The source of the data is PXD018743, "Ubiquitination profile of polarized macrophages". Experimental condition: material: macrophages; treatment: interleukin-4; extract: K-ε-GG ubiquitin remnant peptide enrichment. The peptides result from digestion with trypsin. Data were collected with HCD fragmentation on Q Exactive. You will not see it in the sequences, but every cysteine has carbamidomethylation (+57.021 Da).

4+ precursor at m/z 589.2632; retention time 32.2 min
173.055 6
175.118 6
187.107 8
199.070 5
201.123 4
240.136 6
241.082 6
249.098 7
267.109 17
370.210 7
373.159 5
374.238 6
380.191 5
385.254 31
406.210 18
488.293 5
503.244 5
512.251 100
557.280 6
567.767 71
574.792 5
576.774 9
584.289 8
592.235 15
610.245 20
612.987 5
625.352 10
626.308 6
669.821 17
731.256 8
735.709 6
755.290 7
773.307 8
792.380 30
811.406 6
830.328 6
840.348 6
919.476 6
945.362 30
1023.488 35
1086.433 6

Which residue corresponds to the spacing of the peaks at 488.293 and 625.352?
A gap of 137.059 fits histidine (H), residue mass 137.059.

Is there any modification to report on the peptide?
Yes. To be listed: a diglycine remnant of ubiquitin on K19.

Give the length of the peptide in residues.
Number of residues: 20.

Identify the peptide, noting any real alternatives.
{"EHLDDYGDASVEPDGEHAK(+114.04)R": "99%"}

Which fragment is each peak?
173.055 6 int GD
175.118 6 y1
187.107 8 int SV
199.070 5 none
201.123 4 none
240.136 6 none
241.082 6 none
249.098 7 b2-H2O
267.109 17 b2
370.210 7 none
373.159 5 none
374.238 6 none
380.191 5 b3
385.254 31 none
406.210 18 y6++
488.293 5 y3
503.244 5 y8-H2O++
512.251 100 y8++
557.280 6 none
567.767 71 y9-H2O++
574.792 5 none
576.774 9 y9++
584.289 8 none
592.235 15 b5-H2O
610.245 20 b5
612.987 5 none
625.352 10 y4
626.308 6 y10++
669.821 17 y11++
731.256 8 none
735.709 6 none
755.290 7 b6-H2O
773.307 8 b6
792.380 30 none
811.406 6 none
830.328 6 b7
840.348 6 none
919.476 6 none
945.362 30 b8
1023.488 35 y8
1086.433 6 none

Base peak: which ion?
Peak at m/z 512.251, assigned y8++: the last 8 residues (PDGEHAKR), charge 2+.